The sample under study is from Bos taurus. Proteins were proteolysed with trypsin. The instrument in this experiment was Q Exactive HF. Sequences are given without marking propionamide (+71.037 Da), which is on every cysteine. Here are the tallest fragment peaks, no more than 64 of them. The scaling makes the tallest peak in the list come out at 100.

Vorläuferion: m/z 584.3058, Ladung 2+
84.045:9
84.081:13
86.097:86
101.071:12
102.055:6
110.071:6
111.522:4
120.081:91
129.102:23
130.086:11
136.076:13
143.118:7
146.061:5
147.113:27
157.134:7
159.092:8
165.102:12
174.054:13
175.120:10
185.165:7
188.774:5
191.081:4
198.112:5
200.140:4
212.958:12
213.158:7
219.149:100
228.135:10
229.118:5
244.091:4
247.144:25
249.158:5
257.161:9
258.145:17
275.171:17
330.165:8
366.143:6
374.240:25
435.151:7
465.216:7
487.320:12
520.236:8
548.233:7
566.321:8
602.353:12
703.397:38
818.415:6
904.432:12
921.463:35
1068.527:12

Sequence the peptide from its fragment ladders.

Precursor m/z 584.3058, charge 2+, neutral mass 1166.597 Da.

y series from the C-terminal end, starting value H2O + H+ (19.018):
y1 147.113: +128.095 = K
y2 275.171: +128.058 = Q
y3 374.240: +99.069 = V
y4 487.320: +113.080 = L/I
y5 602.353: +115.033 = D
y6 703.397: +101.044 = T
y(n) 921.463: +218.066 = a gap that may be A + M(+15.99), or M + S (this step gives no order)
y(n) 1068.527: +147.064 = F
Delta (MH+ - last y): 99.08 = V

b series read N-terminus first; origin at a proton (1.007):
b2 247.144: +246.137 = a gap that may be F + V (this step gives no order)
b(n) 465.216: +218.072 = a gap that may be A + M(+15.99), or M + S (this step gives no order)

Combined: VF{218.072}TDLVQK. These steps give only the mass of each gap. Leu and Ile weigh the same, so both are written L.

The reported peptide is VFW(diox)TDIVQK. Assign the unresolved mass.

Gap 218.072 -> W(diox) (218.069)
Total: 1166.597 Da calculated, 1166.597 Da from the precursor.

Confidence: 90%
Identified fragments: y1 +K = 147.113; y2 +Q = 275.171; y3 +V = 374.240; y4 +I = 487.320; y5 +D = 602.353; y6 +T = 703.397; y7 +W(diox) = 921.463; y8 +F = 1068.527; b2 +VF = 247.144; b3 +W(diox) = 465.216; y1-H2O = 129.102; y1-NH3 = 130.086; y2-H2O = 257.161; y2-NH3 = 258.145; y7-NH3 = 904.432; a2 = 219.149; internal IV-CO = 185.165; internal VQ-CO = 200.140; internal IV = 213.158; internal VQ = 228.135; internal DI = 229.118; internal TDI = 330.165; internal FW(diox) = 366.143; internal W(diox)TD = 435.151; internal W(diox)TDI = 548.233; immonium Q-NH3 = 84.045; immonium K-NH3 = 84.081; immonium L/I = 86.097; immonium Q = 101.071; immonium F = 120.081; immonium W = 159.092